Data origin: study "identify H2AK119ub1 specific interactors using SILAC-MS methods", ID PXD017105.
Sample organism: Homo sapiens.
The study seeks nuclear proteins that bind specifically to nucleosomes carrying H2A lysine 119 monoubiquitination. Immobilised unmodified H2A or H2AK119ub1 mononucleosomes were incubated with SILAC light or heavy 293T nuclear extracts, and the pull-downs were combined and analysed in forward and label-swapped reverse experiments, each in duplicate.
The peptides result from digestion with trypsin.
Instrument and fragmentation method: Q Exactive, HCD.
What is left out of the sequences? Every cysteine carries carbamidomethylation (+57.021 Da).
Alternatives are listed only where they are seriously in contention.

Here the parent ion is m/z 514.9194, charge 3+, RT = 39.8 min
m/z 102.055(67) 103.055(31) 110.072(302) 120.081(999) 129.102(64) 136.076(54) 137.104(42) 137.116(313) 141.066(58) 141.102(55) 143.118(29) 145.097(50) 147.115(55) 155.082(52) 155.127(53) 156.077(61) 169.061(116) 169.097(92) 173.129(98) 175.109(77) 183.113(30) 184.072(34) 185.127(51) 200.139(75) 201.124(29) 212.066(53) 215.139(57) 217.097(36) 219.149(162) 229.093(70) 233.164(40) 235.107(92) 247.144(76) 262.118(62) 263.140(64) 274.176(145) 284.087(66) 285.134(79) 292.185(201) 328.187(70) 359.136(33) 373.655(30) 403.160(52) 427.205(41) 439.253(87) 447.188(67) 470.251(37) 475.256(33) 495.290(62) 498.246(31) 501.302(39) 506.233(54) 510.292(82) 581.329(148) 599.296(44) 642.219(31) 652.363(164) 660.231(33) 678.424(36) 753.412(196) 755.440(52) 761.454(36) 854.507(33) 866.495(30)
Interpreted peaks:
m/z 102.055: a1
m/z 110.072: imm(H)
m/z 120.081: imm(F)
m/z 137.116: y1-H2O
m/z 155.127: y1
m/z 169.061: b2-H2O
m/z 215.139: LT internal
m/z 229.093: NN internal
m/z 262.118: FN internal
m/z 274.176: y2-H2O
m/z 284.087: b3-H2O
m/z 285.134: FH internal
m/z 292.185: y2
m/z 427.205: AAFH internal
m/z 439.253: y3
m/z 510.292: y4
m/z 581.329: y5
m/z 652.363: y6
m/z 660.231: b6-NH3
m/z 753.412: y7
m/z 866.495: y8
Top candidate: EGDFNNLTAAAFHK[Label:13C(6)15N(2)]
Match confidence: 99%
Could also be: none
Modified residues: a heavy SILAC label on K14
Elemental formula: C62[13C]6H99N17[15N]2O22
Calculated monoisotopic mass: 1541.7354 Da
Matched intensity: 59%
Bond coverage: 8 of 13
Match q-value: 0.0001
Source protein: Periodic tryptophan protein 2 homolog (PWP2, Q15269)
Species: Homo sapiens
Measured neutral mass: 1541.736 Da